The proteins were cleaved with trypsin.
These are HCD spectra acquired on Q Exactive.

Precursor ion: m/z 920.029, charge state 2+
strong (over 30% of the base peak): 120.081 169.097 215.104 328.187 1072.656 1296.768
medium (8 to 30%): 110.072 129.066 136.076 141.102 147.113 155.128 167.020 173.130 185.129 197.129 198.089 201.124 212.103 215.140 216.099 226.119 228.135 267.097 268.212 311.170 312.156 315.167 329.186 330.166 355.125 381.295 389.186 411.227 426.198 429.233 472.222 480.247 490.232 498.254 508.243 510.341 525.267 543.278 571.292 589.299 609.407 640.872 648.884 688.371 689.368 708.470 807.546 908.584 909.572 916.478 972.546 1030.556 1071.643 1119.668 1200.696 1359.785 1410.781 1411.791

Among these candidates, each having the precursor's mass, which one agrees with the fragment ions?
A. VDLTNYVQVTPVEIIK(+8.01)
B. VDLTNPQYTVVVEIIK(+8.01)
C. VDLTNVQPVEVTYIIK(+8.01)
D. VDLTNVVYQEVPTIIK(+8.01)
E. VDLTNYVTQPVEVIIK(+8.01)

VDLTNPQYTVVVEIIK(+8.01), candidate B. b and y ions with a match: 12 for A, 15 for B, 10 for C, 10 for D and 12 for E.

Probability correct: 99%
Marked peaks:
- y11, 1296.768
- b2, 215.104
- b3, 328.187
- b4-18, 411.227
- y6, 708.470
- y9, 1071.643
- imm(Y), 136.076
- y11^2+, 648.884
- y8, 908.584
- y5, 609.407
- y1, 155.128
- int(DLT-18), 312.156
- int(PQYTV), 589.299
- int(PQY), 389.186
- int(PQYT), 490.232
- y2, 268.212
- b4, 429.233
- y7, 807.546
- b5-18, 525.267
- int(DLT), 330.166
- int(PQYTVV), 688.371
- y3, 381.295
- b5, 543.278
- y4, 510.341